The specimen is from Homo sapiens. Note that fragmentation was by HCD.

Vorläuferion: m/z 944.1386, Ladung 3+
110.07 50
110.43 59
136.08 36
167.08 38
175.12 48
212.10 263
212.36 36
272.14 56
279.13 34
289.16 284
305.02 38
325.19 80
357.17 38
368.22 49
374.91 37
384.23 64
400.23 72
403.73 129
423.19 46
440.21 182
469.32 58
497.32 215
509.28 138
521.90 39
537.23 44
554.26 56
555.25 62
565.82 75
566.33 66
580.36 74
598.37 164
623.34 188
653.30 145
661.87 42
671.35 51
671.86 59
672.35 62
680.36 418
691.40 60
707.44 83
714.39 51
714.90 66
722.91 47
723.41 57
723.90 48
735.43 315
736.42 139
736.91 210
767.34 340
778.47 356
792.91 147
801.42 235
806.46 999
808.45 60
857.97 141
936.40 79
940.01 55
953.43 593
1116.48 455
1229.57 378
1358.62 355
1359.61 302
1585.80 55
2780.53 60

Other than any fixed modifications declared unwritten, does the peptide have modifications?
Negative.

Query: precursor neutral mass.
Computed: 2829.394 Da. Method: (m/z − 1.00728) × 3.

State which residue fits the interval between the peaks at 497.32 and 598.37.
For a gap of 101.05, the match is threonine (T), with residue mass 101.05.

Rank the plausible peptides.
1. RNIITHAPNLDNIELYWNSYNNR - confident

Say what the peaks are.
- imm(H), 110.07
- imm(Y), 136.08
- y(1), 175.12
- int(PN), 212.10
- y(2)-NH3, 272.14
- y(2), 289.16
- int(PNL), 325.19
- b(6)^2, 368.22
- b(3), 384.23
- b(7)^2, 403.73
- int(PNLD), 440.21
- a(4), 469.32
- b(4), 497.32
- b(9)^2, 509.28
- int(PNLDN), 554.26
- b(10)^2, 565.82
- b(5)-H2O, 580.36
- b(5), 598.37
- b(11)^2, 623.34
- y(5), 653.30
- b(12)-H2O^2, 671.35
- b(12)-NH3^2, 671.86
- b(12)-NH3^2 iso1, 672.35
- b(12)^2, 680.36
- b(6), 735.43
- b(13)^2, 736.91
- y(6), 767.34
- b(14)-NH3^2, 792.91
- b(14)^2, 801.42
- b(7), 806.46
- b(15)^2, 857.97
- y(7)-NH3, 936.40
- y(7), 953.43
- y(8), 1116.48
- y(9), 1229.57
- y(10), 1358.62